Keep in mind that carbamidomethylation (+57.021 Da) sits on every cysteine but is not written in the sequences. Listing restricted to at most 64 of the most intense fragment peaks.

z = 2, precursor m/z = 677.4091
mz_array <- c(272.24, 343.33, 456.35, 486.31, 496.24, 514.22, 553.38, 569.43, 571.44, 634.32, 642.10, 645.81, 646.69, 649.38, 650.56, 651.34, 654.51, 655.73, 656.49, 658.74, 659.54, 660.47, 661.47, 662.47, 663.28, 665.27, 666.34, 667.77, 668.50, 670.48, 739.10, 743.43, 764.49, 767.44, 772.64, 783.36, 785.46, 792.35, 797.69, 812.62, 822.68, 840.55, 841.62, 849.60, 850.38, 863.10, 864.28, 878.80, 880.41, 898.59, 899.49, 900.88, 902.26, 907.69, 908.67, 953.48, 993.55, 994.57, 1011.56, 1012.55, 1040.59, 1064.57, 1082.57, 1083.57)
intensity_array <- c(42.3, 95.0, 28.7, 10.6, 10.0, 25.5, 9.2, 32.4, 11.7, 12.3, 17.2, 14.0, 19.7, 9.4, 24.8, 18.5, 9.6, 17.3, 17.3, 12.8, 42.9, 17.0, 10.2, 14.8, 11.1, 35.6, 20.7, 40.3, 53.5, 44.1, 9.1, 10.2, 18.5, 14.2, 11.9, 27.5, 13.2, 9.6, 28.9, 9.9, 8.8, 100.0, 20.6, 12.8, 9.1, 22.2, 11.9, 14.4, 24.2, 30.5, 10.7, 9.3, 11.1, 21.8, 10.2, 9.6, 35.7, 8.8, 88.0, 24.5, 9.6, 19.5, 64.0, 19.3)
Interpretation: IAESLGLTLLAPR
Chance of being right: 99%
Modified residues: none
Calculated mass: 1352.8028 Da
Mass error: +0.7 ppm
Intensity explained: 51%
Bond coverage: 8 of 12
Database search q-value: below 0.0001
Neutral mass: 1352.804 Da
Fragment ions:
272.24  y2 +PR
343.33  y3 +A
456.35  y4 +L
569.43  y5 +L
670.48  y6 +T
840.55  y8 +GL
1040.59  y10 +SL
514.22  b5
571.44  b6 +G
785.46  b8 +LT
898.59  b9 +L
1011.56  b10 +L
1082.57  b11 +A
496.24  b5-H2O
553.38  b6-H2O
767.44  b8-H2O
486.31  a5
668.50  precursor-H2O 2+
841.62  y8 iso1
899.49  b9 iso1
1012.55  b10 iso1
1083.57  b11 iso1

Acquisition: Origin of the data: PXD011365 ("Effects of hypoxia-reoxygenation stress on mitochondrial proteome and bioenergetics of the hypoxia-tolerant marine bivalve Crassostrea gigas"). The sample analysed here came from Magallana gigas. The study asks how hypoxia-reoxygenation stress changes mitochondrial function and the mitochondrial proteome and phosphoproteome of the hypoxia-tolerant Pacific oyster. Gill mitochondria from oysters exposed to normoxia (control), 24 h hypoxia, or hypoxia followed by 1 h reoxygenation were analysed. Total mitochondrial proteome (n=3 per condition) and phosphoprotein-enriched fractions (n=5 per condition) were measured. Recorded for this sample: material: gill mitochondria; extract: phosphoprotein-enriched mitochondrial proteins. The proteins had been digested by trypsin. Fragment m/z values are accurate only to about 0.5.